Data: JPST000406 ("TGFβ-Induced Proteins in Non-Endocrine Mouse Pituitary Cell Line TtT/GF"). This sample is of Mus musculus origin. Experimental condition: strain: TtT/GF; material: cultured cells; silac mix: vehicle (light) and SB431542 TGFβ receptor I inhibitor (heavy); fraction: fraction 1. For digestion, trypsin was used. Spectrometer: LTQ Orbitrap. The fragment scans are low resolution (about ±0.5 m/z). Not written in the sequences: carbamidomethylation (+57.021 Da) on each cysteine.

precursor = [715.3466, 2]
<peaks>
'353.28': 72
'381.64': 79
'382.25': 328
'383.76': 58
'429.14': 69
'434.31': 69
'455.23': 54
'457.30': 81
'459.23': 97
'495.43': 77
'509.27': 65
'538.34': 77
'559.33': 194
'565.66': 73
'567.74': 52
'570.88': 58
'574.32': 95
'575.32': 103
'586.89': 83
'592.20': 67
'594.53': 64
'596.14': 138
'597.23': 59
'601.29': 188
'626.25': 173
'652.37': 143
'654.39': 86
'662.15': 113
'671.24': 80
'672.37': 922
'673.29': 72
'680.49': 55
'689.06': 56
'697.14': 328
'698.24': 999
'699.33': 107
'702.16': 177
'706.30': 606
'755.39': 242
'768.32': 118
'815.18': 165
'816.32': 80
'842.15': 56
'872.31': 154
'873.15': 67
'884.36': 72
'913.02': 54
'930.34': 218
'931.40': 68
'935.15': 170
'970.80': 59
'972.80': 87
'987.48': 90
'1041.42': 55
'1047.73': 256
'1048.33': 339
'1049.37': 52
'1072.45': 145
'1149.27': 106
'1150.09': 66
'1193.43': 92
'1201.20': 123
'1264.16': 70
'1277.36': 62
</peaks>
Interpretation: DIETSEEMLTQK(+6.02)
Match confidence: near certain
Mods: a heavy SILAC label on K12
Chemical formula: C52[13C]6H98N14O25S
Monoisotopic mass: 1428.6750 Da
Intensity explained: 29%
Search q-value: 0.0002
Protein: Inhibitor of nuclear factor kappa-B kinase-interacting protein (Ikbip, Q9DBZ1)
Species: Mus musculus
Residues whose order the peaks leave open: D1-I2
Fragment assignments:
<peaks>
'353.28': 72 [none]
'381.64': 79 [none]
'382.25': 328 [y_3+]
'383.76': 58 [none]
'429.14': 69 [none]
'434.31': 69 [none]
'455.23': 54 [none]
'457.30': 81 [none]
'459.23': 97 [b_4+]
'495.43': 77 [y_4+]
'509.27': 65 [none]
'538.34': 77 [none]
'559.33': 194 [none]
'565.66': 73 [none]
'567.74': 52 [none]
'570.88': 58 [none]
'574.32': 95 [none]
'575.32': 103 [none]
'586.89': 83 [none]
'592.20': 67 [none]
'594.53': 64 [none]
'596.14': 138 [none]
'597.23': 59 [none]
'601.29': 188 [y_10++]
'626.25': 173 [y_5+]
'652.37': 143 [none]
'654.39': 86 [none]
'662.15': 113 [none]
'671.24': 80 [none]
'672.37': 922 [none]
'673.29': 72 [none]
'680.49': 55 [none]
'689.06': 56 [none]
'697.14': 328 [none]
'698.24': 999 [none]
'699.33': 107 [none]
'702.16': 177 [none]
'706.30': 606 [p-H2O++]
'755.39': 242 [y_6+]
'768.32': 118 [none]
'815.18': 165 [none]
'816.32': 80 [none]
'842.15': 56 [none]
'872.31': 154 [none]
'873.15': 67 [none]
'884.36': 72 [y_7+]
'913.02': 54 [none]
'930.34': 218 [none]
'931.40': 68 [none]
'935.15': 170 [b_8+]
'970.80': 59 [none]
'972.80': 87 [none]
'987.48': 90 [none]
'1041.42': 55 [none]
'1047.73': 256 [none]
'1048.33': 339 [b_9+]
'1049.37': 52 [b_9+ 13C]
'1072.45': 145 [y_9+]
'1149.27': 106 [b_10+]
'1150.09': 66 [b_10+ 13C]
'1193.43': 92 [none]
'1201.20': 123 [none]
'1264.16': 70 [none]
'1277.36': 62 [b_11+]
</peaks>